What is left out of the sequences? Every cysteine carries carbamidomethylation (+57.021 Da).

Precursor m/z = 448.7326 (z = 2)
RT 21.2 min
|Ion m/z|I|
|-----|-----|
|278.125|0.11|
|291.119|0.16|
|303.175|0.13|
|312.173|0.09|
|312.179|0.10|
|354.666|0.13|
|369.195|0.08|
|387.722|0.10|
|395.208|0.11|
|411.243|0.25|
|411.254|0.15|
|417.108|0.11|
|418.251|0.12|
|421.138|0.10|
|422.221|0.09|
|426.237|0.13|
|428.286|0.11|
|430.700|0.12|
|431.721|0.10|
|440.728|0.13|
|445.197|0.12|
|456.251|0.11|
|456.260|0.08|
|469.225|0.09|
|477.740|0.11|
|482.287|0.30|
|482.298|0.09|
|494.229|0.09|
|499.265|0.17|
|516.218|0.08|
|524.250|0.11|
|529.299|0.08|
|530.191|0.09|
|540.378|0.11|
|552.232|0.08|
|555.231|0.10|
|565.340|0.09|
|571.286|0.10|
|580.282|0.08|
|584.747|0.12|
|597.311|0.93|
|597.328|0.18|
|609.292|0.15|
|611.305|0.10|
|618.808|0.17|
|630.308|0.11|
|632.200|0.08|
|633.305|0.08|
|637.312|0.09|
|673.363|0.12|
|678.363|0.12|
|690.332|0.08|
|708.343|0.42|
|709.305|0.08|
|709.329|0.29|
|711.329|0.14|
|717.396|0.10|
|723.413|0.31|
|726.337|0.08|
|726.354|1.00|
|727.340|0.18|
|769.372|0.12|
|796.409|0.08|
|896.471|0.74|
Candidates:
#1 GLEDAVHR - 0.99
Modifications: none | Elemental formula: C37H61N13O13 | Calculated monoisotopic mass: 895.4512 Da | Precursor mass error: -0.6 ppm | Backbone bonds with an ion: 5 of 7 | Observed mass: 895.451 Da | Residues whose order the peaks leave open: G1-L2, H7-R8
Labelled peaks: y6 726.354, y5 597.311, y6-H2O 708.343, y4 482.287, y6-NH3 709.329, y3 411.243, y2 312.179, y5-NH3 580.282

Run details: Sample from Chryseobacterium nematophagum. Experimental condition: material: culture supernatant (secreted proteins); time: overnight culture; extract: TCA precipitation. Peptides were produced with trypsin as the protease. Tandem mass spectra were obtained on timsTOF HT.